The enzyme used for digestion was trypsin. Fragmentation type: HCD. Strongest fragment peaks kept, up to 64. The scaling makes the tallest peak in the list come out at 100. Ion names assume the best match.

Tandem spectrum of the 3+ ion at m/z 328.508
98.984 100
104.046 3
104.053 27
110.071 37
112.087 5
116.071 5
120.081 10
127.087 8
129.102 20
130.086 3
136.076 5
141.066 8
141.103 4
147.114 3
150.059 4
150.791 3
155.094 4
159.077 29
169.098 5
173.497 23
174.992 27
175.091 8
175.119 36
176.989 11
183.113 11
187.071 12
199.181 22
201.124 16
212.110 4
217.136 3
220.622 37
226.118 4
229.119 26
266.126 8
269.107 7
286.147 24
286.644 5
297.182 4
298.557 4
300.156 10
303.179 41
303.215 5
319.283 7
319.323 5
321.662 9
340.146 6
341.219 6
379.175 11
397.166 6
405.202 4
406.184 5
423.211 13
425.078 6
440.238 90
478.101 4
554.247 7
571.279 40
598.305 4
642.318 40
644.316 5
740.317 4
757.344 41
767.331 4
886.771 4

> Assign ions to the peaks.
104.053	immonium M
110.071	immonium H
112.087	immonium R-17
159.077	DA-28 internal
175.119	y1
187.071	DA internal
199.181	a2
201.124	LD-28 internal
212.110	y3-17^2+
220.622	y3^2+
229.119	LD internal
266.126	HQ internal
269.107	MH internal
286.147	y4^2+
300.156	LDA internal
303.179	y2
321.662	y5^2+
340.146	AMH internal
379.175	y6^2+
397.166	MHQ internal
405.202	b7^2+
423.211	y3-17
440.238	y3
554.247	y4-17
571.279	y4
642.318	y5
740.317	y6-17
757.344	y6

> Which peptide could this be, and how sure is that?
  LLDAMHQR (0.99)

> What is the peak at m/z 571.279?
The identity of the m/z 571.279 peak is y4: the last 4 residues (MHQR), charge 1+.

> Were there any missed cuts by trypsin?
No site was missed.

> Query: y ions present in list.
y1, y2, y3, y4, y5 and y6.

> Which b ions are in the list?
b7.